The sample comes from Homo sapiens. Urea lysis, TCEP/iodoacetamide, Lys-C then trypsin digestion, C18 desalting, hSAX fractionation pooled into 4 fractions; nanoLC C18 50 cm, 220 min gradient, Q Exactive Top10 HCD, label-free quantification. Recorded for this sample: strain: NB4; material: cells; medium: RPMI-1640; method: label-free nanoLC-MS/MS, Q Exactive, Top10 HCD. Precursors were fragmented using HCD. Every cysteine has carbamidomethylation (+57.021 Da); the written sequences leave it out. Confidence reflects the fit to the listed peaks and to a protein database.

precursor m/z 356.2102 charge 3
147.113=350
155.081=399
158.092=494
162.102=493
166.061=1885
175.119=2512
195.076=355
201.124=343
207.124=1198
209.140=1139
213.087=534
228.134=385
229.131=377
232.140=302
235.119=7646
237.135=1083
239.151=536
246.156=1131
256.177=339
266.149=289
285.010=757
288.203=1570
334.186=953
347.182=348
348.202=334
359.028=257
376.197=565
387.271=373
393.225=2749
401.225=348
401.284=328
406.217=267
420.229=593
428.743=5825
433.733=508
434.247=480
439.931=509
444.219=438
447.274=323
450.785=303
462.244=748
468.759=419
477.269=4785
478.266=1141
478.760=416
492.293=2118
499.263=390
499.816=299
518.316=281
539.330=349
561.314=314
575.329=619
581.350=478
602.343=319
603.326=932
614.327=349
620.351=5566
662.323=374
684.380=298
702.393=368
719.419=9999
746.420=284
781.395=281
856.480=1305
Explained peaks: y1+ (175.119) | y2+ (246.156) | y3+ (393.225) | y4+ (492.293) | y5+ (620.351) | y6+ (719.419) | y7+ (856.480) | y7++ (428.743) | y8++ (477.269) | b3+ (348.202) | b4+ (447.274) | b5+ (575.329) | y1-NH3+ (158.092) | y2-NH3+ (229.131) | y3-NH3+ (376.197) | y5-NH3+ (603.326) | y6-NH3+ (702.393) | y7-NH3++ (420.229) | y8-NH3++ (468.759) | int(PH-CO) (207.124) | int(HV-CO) (209.140) | int(VQ) (228.134) | int(PH) (235.119) | int(HV) (237.135) | int(PHV) (334.186) | int(PHVQ) (462.244) | int(PHVQV) (561.314)
Interpretation: IPHVQVFAR
Confidence in the match: near certain, 99%
Modifications: none
Formula: C50H79N15O11
Calculated mass: 1065.6083 Da
Backbone bonds with an ion: 8 of 8
Source protein: Endoplasmic reticulum transmembrane helix translocase (ATP13A1, Q9HD20)
Species: Homo sapiens